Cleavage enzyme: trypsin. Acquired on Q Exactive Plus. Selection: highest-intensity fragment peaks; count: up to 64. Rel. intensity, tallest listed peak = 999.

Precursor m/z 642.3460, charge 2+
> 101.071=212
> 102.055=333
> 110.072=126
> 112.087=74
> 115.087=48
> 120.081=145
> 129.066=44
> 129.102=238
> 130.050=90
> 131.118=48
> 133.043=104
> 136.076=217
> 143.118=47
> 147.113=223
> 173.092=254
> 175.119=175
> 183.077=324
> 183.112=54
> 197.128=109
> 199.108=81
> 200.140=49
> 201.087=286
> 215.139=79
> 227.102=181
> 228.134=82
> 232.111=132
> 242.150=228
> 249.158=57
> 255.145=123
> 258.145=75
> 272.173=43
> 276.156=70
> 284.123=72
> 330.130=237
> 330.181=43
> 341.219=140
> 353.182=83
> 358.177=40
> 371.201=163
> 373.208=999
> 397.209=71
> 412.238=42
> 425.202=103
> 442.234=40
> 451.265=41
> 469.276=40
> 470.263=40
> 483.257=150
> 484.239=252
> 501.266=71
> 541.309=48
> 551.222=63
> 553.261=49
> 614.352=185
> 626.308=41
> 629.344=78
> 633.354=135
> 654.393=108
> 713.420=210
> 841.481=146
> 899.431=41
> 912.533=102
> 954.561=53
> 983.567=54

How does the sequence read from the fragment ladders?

The 2+ precursor at m/z 642.3460 corresponds to a neutral mass of 1282.677 Da.

y-ion ladder, read starting at the C-terminus, from H2O plus a proton (19.018):
y1 147.113: +128.095 = K
y2 276.156: +129.043 = E
y3 373.208: +97.052 = P
y4 501.266: +128.058 = Q
y5 614.352: +113.086 = L/I
y6 713.420: +99.068 = V
y7 841.481: +128.061 = Q
y8 954.561: +113.080 = L/I
MH+ minus the last y ion: 329.12 = residues not identified by this step

b ladder from the N-terminus, baseline proton = 1.007:
b2 201.087: +200.080 = a gap that fits A + E (order open)
b3 330.130: +129.043 = E

The steps fix <gap 200.080>ELQVLQPEK, where a mass stands for residues that they leave open. L is written for L/I.

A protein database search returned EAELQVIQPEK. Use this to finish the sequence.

- EA: calculated 200.080, observed 200.080
Calculated mass 1282.677 Da; observed 1282.677 Da.

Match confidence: high
Peak identities:
y1 147.113
y2 276.156
y3 373.208
y4 501.266
y5 614.352
y6 713.420
y7 841.481
y8 954.561
b2 201.087
b3 330.130
y1-H2O 129.102
y2-H2O 258.145
y4-H2O 483.257
y4-NH3 484.239
y7-H2O²⁺ 412.238
y8-NH3²⁺ 469.276
b2-H2O 183.077
b4-H2O 425.202
b5-H2O 553.261
a1 102.055
a2 173.092
PE-CO internal 199.108
QV-CO internal 200.140
PE internal 227.102
QV internal 228.134
LQ internal 242.150
LQV internal 341.219
ELQV internal 470.263
Imm-Q 101.071